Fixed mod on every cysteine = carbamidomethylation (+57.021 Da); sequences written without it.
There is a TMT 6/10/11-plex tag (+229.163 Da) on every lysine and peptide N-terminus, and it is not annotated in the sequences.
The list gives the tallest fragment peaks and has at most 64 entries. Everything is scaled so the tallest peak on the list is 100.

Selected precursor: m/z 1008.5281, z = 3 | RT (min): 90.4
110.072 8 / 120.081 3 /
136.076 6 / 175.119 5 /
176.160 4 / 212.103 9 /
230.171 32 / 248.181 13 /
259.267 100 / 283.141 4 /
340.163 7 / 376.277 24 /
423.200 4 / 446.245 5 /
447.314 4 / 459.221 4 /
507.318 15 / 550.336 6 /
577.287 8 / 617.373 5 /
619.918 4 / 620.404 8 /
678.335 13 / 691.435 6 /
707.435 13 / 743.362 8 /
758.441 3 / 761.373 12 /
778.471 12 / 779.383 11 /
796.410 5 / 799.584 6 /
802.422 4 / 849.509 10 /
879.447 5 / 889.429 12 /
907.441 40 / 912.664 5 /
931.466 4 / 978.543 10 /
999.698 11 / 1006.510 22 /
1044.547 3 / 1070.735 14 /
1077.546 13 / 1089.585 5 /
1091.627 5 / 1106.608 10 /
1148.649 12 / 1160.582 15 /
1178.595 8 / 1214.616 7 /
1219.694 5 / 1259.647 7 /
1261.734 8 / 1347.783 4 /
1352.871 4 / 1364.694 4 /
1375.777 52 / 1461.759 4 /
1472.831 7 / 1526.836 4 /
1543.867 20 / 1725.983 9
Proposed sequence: DTMTTQVATVSPNQTIQEAASLMK, secure
Modified residues: only the fixed ones; Calculated mass: 3022.5721 Da; Share of listed intensity explained: 48%; Cleavages seen: 19 of 23; From protein: CBS domain-containing protein YhcV (yhcV, P54606); Location: 6-29; Protein's organism: Bacillus subtilis; Measured neutral mass: 3022.562 Da; Residues the ladder does not order: D1-T2, V10-S11, N13-T15
Peak identities: 907.441 b6, 230.171 cleaved tag, 376.277 y1, 1006.510 b7, 507.318 y2, 1160.582 b9-H2O, 1077.546 b8, 707.435 y4, 678.335 b4, 778.471 y5, 761.373 b5-H2O, 889.429 b6-H2O, 779.383 b5, 849.509 y6, 1106.608 y8, 978.543 y7, 212.103 int(PN), 1178.595 b9, 577.287 b3, 620.404 y3, 1259.647 b10-H2O, 340.163 int(PNQ), 1089.585 y8-NH3, 879.447 a6, 446.245 b2, 1219.694 y9, 1461.759 b12, 1364.694 b11

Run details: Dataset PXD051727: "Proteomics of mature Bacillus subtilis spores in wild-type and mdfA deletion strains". The sample under study is from Bacillus subtilis PY79. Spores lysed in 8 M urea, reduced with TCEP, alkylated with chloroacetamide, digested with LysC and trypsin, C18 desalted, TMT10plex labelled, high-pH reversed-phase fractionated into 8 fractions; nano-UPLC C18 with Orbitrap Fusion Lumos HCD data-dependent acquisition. Experimental condition: strain: PY79; material: mature spores; extract: high pH reversed-phase peptide fraction; fraction: 5. Proteolytic enzyme: trypsin.